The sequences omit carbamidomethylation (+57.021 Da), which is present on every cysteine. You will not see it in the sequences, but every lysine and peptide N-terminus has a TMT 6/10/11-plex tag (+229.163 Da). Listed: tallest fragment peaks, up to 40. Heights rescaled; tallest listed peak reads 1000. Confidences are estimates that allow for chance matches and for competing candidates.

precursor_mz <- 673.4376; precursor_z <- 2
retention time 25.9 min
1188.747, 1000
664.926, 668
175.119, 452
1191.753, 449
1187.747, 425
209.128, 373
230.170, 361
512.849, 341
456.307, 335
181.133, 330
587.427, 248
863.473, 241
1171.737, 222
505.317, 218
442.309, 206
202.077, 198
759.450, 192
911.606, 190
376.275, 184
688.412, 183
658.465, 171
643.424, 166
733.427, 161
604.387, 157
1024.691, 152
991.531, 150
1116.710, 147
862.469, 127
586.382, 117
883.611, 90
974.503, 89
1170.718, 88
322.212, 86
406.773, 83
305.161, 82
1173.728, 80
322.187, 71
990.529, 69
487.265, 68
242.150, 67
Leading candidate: KAPGVIFR
Confidence: 0.99
Theoretical neutral mass: 1344.8647 Da; Intensity explained: 41%; Cleavages seen: 6 of 7; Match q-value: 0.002; Protein: ATP synthase subunit alpha (atpA, A0A5R9PUY3); Position in protein: 134-141; Neutral mass: 1344.861 Da
Fragment annotation:
1188.747, 1000 = ?
664.926, 668 = parent-NH3++
175.119, 452 = y_1
1191.753, 449 = ?
1187.747, 425 = ?
209.128, 373 = ?
230.170, 361 = cleaved tag
512.849, 341 = b_6++
456.307, 335 = b_5++
181.133, 330 = ?
587.427, 248 = b_1
863.473, 241 = ?
1171.737, 222 = ?
505.317, 218 = ?
442.309, 206 = ?
202.077, 198 = ?
759.450, 192 = y_7
911.606, 190 = b_5
376.275, 184 = ?
688.412, 183 = y_6
658.465, 171 = b_2
643.424, 166 = ?
733.427, 161 = ?
604.387, 157 = ?
1024.691, 152 = b_6
991.531, 150 = ?
1116.710, 147 = ?
862.469, 127 = ?
586.382, 117 = b_7++
883.611, 90 = a_5
974.503, 89 = ?
1170.718, 88 = ?
322.212, 86 = ?
406.773, 83 = b_4++
305.161, 82 = y_2-NH3
1173.728, 80 = ?
322.187, 71 = y_2
990.529, 69 = ?
487.265, 68 = ?
242.150, 67 = ?

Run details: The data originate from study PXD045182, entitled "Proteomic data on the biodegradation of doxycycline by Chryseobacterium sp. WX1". The material is from Chryseobacterium sp. P567. The sample: strain: WX1; material: cells; time: 24 h; medium: doxycycline degradation medium. Digested with trypsin. Instrument = Orbitrap Exploris 480; fragmentation = HCD.